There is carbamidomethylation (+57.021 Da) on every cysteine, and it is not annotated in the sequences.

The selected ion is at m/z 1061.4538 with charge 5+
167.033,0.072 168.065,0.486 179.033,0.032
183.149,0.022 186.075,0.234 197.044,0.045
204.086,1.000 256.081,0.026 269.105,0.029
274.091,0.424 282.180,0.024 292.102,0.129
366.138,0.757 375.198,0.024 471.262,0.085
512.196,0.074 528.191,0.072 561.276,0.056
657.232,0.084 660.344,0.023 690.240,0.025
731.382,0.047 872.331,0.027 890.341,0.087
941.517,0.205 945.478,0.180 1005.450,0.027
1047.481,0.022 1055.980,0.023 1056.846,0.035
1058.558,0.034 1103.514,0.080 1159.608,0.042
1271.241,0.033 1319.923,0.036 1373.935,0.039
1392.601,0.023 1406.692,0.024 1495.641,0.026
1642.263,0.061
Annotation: nothing assigned
Plausible peptides: unknown
Precursor neutral mass: 5302.233 Da

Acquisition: Protein digestion was performed with trypsin. The technique used to fragment the peptides was HCD.